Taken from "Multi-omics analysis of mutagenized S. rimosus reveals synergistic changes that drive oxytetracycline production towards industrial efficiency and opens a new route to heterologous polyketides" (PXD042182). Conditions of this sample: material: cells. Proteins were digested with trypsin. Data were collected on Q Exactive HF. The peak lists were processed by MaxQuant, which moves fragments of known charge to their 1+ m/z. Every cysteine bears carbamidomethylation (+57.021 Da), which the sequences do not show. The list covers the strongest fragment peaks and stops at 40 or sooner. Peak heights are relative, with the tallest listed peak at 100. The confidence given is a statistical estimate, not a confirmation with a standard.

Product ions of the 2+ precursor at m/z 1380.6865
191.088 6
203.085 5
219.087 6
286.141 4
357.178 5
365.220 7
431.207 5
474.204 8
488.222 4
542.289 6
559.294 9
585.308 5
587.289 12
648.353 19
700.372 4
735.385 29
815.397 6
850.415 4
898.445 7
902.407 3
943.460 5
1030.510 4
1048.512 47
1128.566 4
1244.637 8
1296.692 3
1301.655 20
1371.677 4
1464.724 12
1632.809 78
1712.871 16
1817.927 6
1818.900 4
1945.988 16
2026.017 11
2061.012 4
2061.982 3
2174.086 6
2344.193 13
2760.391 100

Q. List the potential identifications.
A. AMVDGILDGAGKPAYGPVPTDSPWFAK
Estimated confidence: 0.99

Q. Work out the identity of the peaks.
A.
- y(3), 365.22
- y(5), 648.35
- y(6), 735.39
- y(7), 850.42
- y(9), 1048.51
- y(11), 1244.64
- y(12), 1301.66
- y(13), 1464.72
- y(15), 1632.81
- y(17), 1817.93
- y(19), 1945.99
- y(20), 2061.01
- y(21), 2174.09
- y(23), 2344.19
- b(2), 203.09
- b(5), 474.20
- b(6), 587.29
- b(7), 700.37
- b(8), 815.40
- b(10), 943.46
- b(12), 1128.57
- b(18), 1712.87
- b(21), 2026.02
- y(9)-H2O, 1030.51
- a(6), 559.29
- parent-H2O²⁺, 1371.68
- parent, 2760.39
- int(DGI), 286.14
- int(LDGA), 357.18
- int(PWF), 431.21
- int(PAYGPV), 585.31

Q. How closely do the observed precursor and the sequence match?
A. Error in ppm: -1.6 (calculated m/z 1380.6887).

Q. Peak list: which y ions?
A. y3, y5, y6, y7, y9, y11, y12, y13, y15, y17, y19, y20, y21 and y23.

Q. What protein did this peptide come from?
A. Oligopeptide-binding protein AppA (appA1, A0ABY3YTY8), residues 305 to 331.